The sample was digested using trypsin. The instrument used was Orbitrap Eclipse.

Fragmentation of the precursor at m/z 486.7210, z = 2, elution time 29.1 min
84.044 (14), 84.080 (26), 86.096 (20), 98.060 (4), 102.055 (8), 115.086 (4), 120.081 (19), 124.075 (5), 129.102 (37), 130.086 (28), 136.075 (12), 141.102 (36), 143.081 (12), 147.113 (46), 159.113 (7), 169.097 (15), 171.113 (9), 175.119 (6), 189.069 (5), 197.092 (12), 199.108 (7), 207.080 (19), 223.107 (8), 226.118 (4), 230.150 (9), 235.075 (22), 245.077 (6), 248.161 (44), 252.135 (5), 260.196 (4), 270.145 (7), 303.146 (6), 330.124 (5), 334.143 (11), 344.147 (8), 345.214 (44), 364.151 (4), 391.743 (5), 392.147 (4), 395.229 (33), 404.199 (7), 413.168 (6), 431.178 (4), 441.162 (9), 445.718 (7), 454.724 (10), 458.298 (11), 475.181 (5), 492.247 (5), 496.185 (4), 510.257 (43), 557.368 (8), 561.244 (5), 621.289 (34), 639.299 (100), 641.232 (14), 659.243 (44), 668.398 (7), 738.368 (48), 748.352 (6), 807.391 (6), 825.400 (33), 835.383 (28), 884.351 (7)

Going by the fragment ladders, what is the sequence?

Precursor neutral mass is 971.427 Da (m/z 486.7210, charge state 2+).

Stepping through the y ions from the C-terminus, beginning from water plus a proton (19.018):
y1 147.113: +128.095 = K
y2 248.161: +101.048 = T
y3 395.229: +147.068 = F
y4 510.257: +115.028 = D
y5 639.299: +129.042 = E
y6 738.368: +99.069 = V
y7 825.400: +87.032 = S
From the final y ion to the whole peptide (MH+): 147.03 = M(+15.99)

b series, reading in from the N-terminus, initial value a proton (1.007):
b2 235.075: +234.068 = tentatively M(+15.99) + S, order unknown
b3 334.143: +99.068 = V

The sequence assigned to this spectrum is M[Oxidation]SVEDFTK, and its computed mass is 971.427 Da.

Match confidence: 99%
What each peak is: y5 = 639.299, y6 = 738.368, y1 = 147.113, y2 = 248.161, y4 = 510.257, y1-H2O = 129.102, y5-H2O = 621.289, y3 = 395.229, y7 = 825.400, y1-NH3 = 130.086, K-NH3 immonium = 84.080, b2 = 235.075, F immonium = 120.081, a2 = 207.080, E-H2O immonium = 84.044, b3 = 334.143, prec-CH4SO^2 = 454.724, y2-H2O = 230.150, E immonium = 102.055, int. VED = 344.147, y7-H2O^2 = 404.199, b3-CH4SO = 270.145, int. ED = 245.077, y7-H2O = 807.391, y4-H2O = 492.247, int. SVED = 431.178, int. EDF = 392.147, int. DFT = 364.151